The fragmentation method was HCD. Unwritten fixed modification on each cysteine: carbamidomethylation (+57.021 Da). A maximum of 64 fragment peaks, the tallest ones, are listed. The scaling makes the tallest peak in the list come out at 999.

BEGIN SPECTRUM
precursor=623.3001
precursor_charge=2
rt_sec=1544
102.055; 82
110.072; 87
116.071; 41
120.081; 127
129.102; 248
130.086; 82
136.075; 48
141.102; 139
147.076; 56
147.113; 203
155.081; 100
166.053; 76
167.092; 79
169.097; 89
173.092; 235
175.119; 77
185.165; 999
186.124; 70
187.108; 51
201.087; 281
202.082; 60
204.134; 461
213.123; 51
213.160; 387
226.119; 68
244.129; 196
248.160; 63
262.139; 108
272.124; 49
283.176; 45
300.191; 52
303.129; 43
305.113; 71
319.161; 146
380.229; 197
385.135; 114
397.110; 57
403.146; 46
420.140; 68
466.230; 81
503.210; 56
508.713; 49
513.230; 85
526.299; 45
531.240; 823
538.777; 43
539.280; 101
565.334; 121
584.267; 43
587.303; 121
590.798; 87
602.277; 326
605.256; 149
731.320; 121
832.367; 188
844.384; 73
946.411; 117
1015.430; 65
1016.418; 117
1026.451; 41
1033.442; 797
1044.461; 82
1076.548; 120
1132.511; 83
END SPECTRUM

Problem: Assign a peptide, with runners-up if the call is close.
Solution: IVSNTEAPGDDK
How sure: almost certain
Lower-ranked matches: none

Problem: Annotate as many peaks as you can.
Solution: 185.165: a2; 531.240: y5; 1033.442: y10; 213.160: b2; 602.277: y6; 201.087: internal EA; 129.102: y1-H2O; 173.092: internal EA-CO; 147.113: y1; 244.129: y2-H2O; 832.367: y8; 141.102: internal AP-CO; 731.320: y7; 946.411: y9; 1016.418: y10-NH3; 385.135: internal PGDD; 262.139: y2; 155.081: internal PG; 169.097: internal AP; 513.230: y5-H2O; 1132.511: y11; 102.055: imm E; 130.086: y1-NH3; 226.119: internal APG; 1015.430: y10-H2O; 202.082: internal SN; 300.191: b3; 187.108: internal VS; 508.713: y10-NH3 2+; 303.129: internal SNT; 584.267: y6-H2O